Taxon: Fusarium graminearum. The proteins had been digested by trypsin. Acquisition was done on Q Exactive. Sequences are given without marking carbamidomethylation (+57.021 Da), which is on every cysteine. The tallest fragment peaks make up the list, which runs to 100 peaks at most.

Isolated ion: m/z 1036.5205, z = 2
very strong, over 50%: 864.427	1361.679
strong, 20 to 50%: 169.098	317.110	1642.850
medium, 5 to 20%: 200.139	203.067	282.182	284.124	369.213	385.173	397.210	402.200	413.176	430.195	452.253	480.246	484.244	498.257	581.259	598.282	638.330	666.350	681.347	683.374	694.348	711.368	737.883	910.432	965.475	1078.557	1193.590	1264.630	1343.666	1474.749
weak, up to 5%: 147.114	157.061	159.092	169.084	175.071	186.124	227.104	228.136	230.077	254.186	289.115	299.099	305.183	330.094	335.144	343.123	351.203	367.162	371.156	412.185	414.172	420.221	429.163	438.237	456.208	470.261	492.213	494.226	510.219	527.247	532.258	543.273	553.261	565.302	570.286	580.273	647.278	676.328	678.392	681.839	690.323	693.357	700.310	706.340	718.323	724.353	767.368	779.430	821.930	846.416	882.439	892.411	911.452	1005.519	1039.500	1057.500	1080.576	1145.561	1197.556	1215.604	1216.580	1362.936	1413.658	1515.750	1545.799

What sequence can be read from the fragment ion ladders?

Precursor m/z = 1036.5205, charge = 2+, neutral mass = 2071.026 Da.

y-ion series, C-terminus onward, starting at 19.018 (water plus a proton):
y1 147.114: +128.096 = K
y3 305.183: +158.069 = a gap that fits A + S, or G + T (order open)
y4 452.253: +147.070 = F
y5 638.330: +186.077 = W
y6 767.368: +129.038 = E
y7 864.427: +97.059 = P
y8 965.475: +101.048 = T
y9 1078.557: +113.082 = L/I
y10 1193.590: +115.033 = D
y11 1264.630: +71.040 = A
y12 1361.679: +97.049 = P
y13 1474.749: +113.070 = L/I
y14 1545.799: +71.050 = A
y15 1642.850: +97.051 = P
Mass difference, last y ion to MH+: 429.18 = an unassigned stretch

The b series is read from the N-terminus and starts from a proton (1.007):
b2 203.067: +202.060 = a gap that fits A + M, or D + S (order open)
b3 317.110: +114.043 = N
b4 430.195: +113.085 = L/I
b5 527.247: +97.052 = P
b6 598.282: +71.035 = A
b7 711.368: +113.086 = L/I

The steps fix <gap 202.060>NLPALPADLTPEWF<gap 158.069>K, where a mass stands for residues that they leave open. L is written for L/I.

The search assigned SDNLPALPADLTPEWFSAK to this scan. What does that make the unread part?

Gap 202.060 -> SD (202.059)
Gap 158.069 -> SA (158.069)
The peptide's calculated mass is 2071.026 Da.

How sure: near certain
Peak labels: y1 at 147.114, y3 at 305.183, y4 at 452.253, y5 at 638.330, y6 at 767.368, y7 at 864.427, y8 at 965.475, y9 at 1078.557, y10 at 1193.590, y11 at 1264.630, y12 at 1361.679, y12++ at 681.347, y13 at 1474.749, y13++ at 737.883, y14 at 1545.799, y15 at 1642.850, y15++ at 821.930, b2 at 203.067, b3 at 317.110, b4 at 430.195, b5 at 527.247, b6 at 598.282, b7 at 711.368, y2-H2O at 200.139, y7-H2O at 846.416, y12-H2O at 1343.666, b3-H2O at 299.099, b4-H2O at 412.185, b5-NH3 at 510.219, b6-H2O at 580.273, b6-NH3 at 581.259, b7-H2O at 693.357, b7-NH3 at 694.348, a2 at 175.071, a3 at 289.115, a4 at 402.200, a6 at 570.286, a7 at 683.374, PA internal at 169.098, PE internal at 227.104, NL internal at 228.136, DN internal at 230.077, LPA internal at 282.182, PAD internal at 284.124, LPAD internal at 397.210, PADLT internal at 498.257, PALPAD internal at 565.302, PEWFSA internal at 718.323, imm(W) at 159.092